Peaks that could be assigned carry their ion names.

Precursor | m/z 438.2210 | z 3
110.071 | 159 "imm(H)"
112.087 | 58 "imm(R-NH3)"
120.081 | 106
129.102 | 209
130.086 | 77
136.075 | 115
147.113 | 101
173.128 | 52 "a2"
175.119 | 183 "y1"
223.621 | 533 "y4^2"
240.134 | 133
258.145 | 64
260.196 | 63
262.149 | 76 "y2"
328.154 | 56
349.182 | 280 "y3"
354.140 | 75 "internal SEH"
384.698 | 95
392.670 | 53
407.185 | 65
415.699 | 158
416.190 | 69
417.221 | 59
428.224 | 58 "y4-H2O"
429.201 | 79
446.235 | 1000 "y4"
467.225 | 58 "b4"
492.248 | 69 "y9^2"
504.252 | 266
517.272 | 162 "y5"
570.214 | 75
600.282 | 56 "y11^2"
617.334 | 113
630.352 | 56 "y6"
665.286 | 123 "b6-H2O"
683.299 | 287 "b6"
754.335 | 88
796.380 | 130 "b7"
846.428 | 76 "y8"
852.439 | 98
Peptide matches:
1) LSEHSELAPSSR: almost certain, 99%
Elemental formula: C54H89N17O21; Precursor error: -0.5 ppm; Bonds covered: 9 of 11; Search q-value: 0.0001; Protein: RAF-like serine/threonine-protein kinase PRAF (PRAF, A0A2R6XIK6); Location: 500-511; Observed mass: 1311.641 Da; Order not fixed by the main ion series: S2-E3, S5-E6
Likely also present: GSLLSGGQR, 2+, precursor 437.74. Ions: b3 (258.145), y4 (417.221), y5 (504.252), y6 (617.334)

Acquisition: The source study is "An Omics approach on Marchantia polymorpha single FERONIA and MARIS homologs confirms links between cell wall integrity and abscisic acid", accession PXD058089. Organism(s): Marchantia polymorpha. Sample details: run type: fraction series; material: thallus with rhizoids; pooled conditions: Tak-1, Tak-2, Mpfer-1, Mpmri-1; extract: strong cation exchange fractionation; fraction: SCX fraction 7. The proteins were cleaved with trypsin. The spectra come from Q Exactive Plus, and fragmentation was by HCD.